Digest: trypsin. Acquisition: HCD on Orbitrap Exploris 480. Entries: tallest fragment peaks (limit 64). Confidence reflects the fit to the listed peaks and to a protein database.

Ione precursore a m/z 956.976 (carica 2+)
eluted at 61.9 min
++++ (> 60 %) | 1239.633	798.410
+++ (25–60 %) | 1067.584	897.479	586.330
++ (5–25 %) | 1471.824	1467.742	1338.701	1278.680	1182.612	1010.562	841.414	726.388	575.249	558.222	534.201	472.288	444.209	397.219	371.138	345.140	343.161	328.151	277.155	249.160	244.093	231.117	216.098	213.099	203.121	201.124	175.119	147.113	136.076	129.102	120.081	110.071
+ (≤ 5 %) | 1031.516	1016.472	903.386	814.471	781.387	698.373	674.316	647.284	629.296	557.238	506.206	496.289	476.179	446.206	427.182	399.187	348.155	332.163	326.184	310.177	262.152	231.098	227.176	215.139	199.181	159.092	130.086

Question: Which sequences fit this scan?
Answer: MVTNEVGDGIVPDNPLSR, 99%

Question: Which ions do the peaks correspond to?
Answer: 175.119 y1; 201.124 int. VT; 203.121 a2; 216.098 int. TN; 231.117 b2; 244.093 int. NE; 262.152 y2; 332.163 b3; 343.161 int. NEV; 345.140 int. TNE; 444.209 int. VTNE; 446.206 b4; 472.288 y4; 557.238 b5-H2O; 558.222 b5-NH3; 575.249 b5; 586.330 y5; 674.316 b6; 781.387 y7-NH3; 798.410 y7; 897.479 y8; 903.386 b9; 1010.562 y9; 1016.472 b10; 1067.584 y10; 1182.612 y11; 1239.633 y12; 1338.701 y13; 1467.742 y14